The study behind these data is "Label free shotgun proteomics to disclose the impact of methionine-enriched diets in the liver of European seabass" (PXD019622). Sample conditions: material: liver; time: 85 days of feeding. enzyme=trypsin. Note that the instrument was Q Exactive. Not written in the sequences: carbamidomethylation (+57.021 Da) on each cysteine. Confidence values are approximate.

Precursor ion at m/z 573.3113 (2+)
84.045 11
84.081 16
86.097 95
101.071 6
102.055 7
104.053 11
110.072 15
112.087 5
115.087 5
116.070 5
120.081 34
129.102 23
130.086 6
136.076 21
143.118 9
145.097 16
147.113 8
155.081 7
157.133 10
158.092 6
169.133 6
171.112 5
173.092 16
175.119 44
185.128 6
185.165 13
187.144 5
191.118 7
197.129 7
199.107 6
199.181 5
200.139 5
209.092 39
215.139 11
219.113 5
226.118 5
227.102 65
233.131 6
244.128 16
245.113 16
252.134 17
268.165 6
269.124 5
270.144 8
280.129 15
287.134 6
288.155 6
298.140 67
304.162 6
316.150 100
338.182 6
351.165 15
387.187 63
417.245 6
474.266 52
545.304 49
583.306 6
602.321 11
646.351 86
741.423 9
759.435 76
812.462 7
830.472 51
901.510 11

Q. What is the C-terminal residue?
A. R = arginine.

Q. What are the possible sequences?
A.
  [Acetyl]-TTAALTAGLER (confidence 0.99)

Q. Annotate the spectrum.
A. y1+ at 175.119, y2+ at 304.162, y3+ at 417.245, y4+ at 474.266, y5+ at 545.304, y6+ at 646.351, y7+ at 759.435, y8+ at 830.472, y9+ at 901.510, b2+ at 245.113, b3+ at 316.150, b4+ at 387.187, y1-NH3+ at 158.092, y2-NH3+ at 287.134, y7-H2O+ at 741.423, y8-H2O+ at 812.462, b2-H2O+ at 227.102, b3-H2O+ at 298.140, b6-H2O+ at 583.306, a1+ at 116.070, a3+ at 288.155, internal GL-CO at 143.118, internal TA-CO at 145.097, internal TA-H2O at 155.081, internal AL-CO at 157.133, internal GL at 171.112, internal TA at 173.092, internal AL at 185.128, internal LT-CO at 187.144, internal LT-H2O at 197.129, internal LT at 215.139, internal TAA-H2O at 226.118, internal TAA at 244.128, Imm-E-H2O at 84.045, Imm-L/I at 86.097, Imm-E at 102.055, Imm-R-NH3 at 112.087

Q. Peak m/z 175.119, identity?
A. The peak at m/z 175.119 comes from y1+, that is, the last residue (R), charge 1+.

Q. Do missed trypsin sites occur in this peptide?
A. Count: 0.

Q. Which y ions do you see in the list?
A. y1, y2, y3, y4, y5, y6, y7, y8 and y9.